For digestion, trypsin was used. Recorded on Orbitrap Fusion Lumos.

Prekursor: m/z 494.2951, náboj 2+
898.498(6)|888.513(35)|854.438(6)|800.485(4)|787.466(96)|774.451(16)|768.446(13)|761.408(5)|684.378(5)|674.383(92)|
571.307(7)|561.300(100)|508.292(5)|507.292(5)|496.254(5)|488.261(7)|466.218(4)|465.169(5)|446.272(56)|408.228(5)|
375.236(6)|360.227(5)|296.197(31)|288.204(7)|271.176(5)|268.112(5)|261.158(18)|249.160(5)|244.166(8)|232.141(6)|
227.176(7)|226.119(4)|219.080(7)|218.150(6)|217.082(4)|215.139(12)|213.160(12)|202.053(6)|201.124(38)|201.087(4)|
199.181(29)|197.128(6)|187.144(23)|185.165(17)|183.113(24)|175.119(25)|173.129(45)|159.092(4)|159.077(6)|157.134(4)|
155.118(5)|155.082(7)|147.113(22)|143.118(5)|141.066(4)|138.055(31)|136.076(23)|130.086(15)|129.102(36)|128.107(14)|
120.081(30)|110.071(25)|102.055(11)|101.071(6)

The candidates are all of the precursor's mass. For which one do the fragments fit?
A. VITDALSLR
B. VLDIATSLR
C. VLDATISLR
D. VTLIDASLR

D, peptide VTLIDASLR. The b and y ion matches total 6 for A, 5 for B, 5 for C and 9 for D.

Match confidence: firm, 99%
Matched peaks: 141.066 internal AS-H2O, 159.077 internal AS, 173.129 a2, 175.119 y1, 183.113 b2-H2O, 187.144 internal TL-CO, 197.128 internal TL-H2O, 199.181 internal LI-CO, 201.124 b2, 215.139 internal TL, 227.176 internal LI, 271.176 y2-NH3, 288.204 y2, 296.197 b3-H2O, 375.236 y3, 446.272 y4, 561.300 y5, 674.383 y6, 787.466 y7, 888.513 y8